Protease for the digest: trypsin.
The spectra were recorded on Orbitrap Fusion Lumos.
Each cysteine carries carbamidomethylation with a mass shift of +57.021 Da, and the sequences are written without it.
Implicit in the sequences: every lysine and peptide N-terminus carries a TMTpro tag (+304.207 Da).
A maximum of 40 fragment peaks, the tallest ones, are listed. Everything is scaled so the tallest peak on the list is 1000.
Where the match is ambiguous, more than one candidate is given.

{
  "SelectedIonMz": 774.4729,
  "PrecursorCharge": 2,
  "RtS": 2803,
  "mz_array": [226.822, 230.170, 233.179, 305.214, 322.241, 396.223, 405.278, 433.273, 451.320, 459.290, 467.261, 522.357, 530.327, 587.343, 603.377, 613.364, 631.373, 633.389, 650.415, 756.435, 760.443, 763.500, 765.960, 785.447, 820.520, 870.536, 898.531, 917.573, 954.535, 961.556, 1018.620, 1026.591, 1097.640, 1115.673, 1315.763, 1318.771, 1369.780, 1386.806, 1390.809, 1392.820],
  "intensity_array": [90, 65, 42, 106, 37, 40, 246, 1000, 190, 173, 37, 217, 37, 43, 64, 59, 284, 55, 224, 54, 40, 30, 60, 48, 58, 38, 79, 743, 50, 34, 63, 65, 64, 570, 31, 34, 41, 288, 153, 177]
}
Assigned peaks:
- 451.320: y1
- 522.357: y2
- 650.415: y3
- 763.500: y4
- 820.520: y5
- 917.573: y6
- 459.290: y6^2+
- 1018.620: y7
- 1115.673: y8
- 433.273: b1
- 530.327: b2
- 631.373: b3
- 785.447: b5
- 898.531: b6
- 1026.591: b7
- 633.389: y3-NH3
- 613.364: b3-H2O
- 405.278: a1
- 603.377: a3
- 870.536: a6
- 765.960: prec-NH3^2+
- 396.223: int PGIQ
- 467.261: int PGIQA
- 305.214: intact tag
Matches:
#1 QPTPGIQAK (prob. 99%)
Mods: only the fixed ones
Molecular formula: C57[13C]14H120N14[15N]4O19
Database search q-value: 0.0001
Measured neutral mass: 1546.931 Da
Residues whose order the peaks leave open: none